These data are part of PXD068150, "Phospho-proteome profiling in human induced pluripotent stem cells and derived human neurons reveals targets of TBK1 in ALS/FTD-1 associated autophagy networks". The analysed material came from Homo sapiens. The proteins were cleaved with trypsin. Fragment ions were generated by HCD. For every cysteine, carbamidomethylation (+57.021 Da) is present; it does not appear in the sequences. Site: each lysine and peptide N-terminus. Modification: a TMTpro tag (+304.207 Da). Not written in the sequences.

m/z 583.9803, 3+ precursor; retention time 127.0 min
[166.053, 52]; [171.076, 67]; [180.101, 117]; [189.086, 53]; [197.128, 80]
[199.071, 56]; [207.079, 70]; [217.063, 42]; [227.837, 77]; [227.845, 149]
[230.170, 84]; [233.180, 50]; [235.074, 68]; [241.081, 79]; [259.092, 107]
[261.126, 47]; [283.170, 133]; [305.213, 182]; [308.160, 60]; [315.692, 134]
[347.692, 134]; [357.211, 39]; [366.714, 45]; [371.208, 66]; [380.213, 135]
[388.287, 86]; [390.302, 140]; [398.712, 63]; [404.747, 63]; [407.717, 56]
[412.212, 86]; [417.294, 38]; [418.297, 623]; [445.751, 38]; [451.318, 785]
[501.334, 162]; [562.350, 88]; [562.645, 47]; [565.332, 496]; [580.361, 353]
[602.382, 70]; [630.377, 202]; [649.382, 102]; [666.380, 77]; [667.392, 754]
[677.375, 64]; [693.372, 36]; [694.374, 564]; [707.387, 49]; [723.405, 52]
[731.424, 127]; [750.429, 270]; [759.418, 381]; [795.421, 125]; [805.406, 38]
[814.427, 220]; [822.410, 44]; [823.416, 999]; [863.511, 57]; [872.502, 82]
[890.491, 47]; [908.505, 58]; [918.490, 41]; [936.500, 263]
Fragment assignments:
ion	m/z
M[+15.9949]S-CO internal	207.079
M[+15.9949]S-H2O internal	217.063
M[+15.9949]S internal	235.074
EE-H2O internal	241.081
EE internal	259.092
IM[+15.9949] internal	261.126
cleaved tag	305.213
a1	390.302
y4-H2O 2+	398.712
y4 2+	407.717
b1	418.297
y1	451.318
b2-CH4SO	501.334
y2-H2O	562.350
p-CH4SO 3+	562.645
b2	565.332
y2	580.361
b3-CH4SO	630.377
y3-H2O	649.382
a3	666.380
y3	667.392
b3	694.374
y4-CH4SO	750.429
b4-CH4SO	759.418
a4	795.421
b4-H2O	805.406
y4	814.427
b4	823.416
y5-CH4SO	863.511
b5-CH4SO	872.502
a5	908.505
b5-H2O	918.490
b5	936.500
Suggested sequence: LM[+15.9949]EEIM[+15.9949]SEK
Confidence: 99%
Calculated monoisotopic mass: 1748.9186 Da
Backbone bonds with an ion: 8 of 8
Protein match: Probable ATP-dependent RNA helicase DDX5 (DDX5, P17844)
Residues: 332-340
Order taken from the database: none